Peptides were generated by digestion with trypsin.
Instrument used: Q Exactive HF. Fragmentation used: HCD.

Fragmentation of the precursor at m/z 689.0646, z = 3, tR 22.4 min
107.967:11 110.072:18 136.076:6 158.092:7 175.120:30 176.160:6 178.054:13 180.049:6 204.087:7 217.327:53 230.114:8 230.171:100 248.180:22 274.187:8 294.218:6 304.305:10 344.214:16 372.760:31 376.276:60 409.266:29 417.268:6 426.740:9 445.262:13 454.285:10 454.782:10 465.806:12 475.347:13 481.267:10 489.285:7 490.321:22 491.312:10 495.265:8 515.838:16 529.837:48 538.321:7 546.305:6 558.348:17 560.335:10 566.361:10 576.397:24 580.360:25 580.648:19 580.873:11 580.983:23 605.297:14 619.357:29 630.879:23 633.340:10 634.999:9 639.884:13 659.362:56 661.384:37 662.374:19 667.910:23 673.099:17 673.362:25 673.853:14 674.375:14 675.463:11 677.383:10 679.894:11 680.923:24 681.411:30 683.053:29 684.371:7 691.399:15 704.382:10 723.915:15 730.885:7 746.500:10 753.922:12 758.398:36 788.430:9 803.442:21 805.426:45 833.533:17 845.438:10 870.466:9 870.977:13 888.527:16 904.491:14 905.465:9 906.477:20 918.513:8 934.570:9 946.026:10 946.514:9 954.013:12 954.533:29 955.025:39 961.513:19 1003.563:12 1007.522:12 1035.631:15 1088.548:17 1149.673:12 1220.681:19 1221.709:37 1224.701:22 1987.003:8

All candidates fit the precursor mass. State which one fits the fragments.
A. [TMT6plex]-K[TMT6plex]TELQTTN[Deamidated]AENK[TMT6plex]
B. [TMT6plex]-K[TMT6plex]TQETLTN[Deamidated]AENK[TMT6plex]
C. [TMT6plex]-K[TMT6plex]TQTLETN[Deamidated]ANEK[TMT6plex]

[TMT6plex]-K[TMT6plex]TELQTTN[Deamidated]AENK[TMT6plex], choice A. Totals of matched b and y ions: 14 for A, 10 for B and 9 for C.

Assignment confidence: 0.95
Interpreted peaks: cleaved tag = 230.171 | b1++ = 294.218 | y1 = 376.276 | b3++ = 409.266 | b4++ = 465.806 | y2 = 490.321 | y7-H2O++ = 495.265 | b5++ = 529.837 | b6++ = 580.360 | y3 = 619.357 | b7++ = 630.879 | parent-H2O+++ = 683.053 | b9++ = 723.915 | y11-H2O++ = 730.885 | b10++ = 788.430 | y5 = 805.426 | y6 = 906.477 | y7 = 1007.522